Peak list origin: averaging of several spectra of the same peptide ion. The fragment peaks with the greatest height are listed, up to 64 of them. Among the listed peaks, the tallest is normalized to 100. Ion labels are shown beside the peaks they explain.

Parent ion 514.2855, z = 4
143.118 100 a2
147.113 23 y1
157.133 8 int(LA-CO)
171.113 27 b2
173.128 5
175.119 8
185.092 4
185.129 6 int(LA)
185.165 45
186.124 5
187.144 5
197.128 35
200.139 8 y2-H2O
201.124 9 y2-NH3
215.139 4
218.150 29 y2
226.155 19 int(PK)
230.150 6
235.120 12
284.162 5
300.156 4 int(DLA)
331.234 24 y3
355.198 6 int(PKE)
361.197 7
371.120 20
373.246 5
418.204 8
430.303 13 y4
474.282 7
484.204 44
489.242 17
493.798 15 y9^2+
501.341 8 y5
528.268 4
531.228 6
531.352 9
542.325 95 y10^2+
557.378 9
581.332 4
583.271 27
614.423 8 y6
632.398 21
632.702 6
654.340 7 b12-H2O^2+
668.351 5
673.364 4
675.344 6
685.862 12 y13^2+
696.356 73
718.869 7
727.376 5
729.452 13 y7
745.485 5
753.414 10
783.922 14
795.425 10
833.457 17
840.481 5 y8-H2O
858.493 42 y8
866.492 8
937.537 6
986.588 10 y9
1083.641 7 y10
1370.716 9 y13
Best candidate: AVIVIM(+57.02)GDDPKEDLAVLAK
Confidence: 0.80
Next best: (+57.02)-AVIVIMGDDPKEDLAVLAK (0.15)
The site of the modification is ambiguous.
From protein: Inner membrane lipoprotein DcrB (dcrB, P0AEE1)

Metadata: The material is from Escherichia coli. Precursor fragmentation: HCD.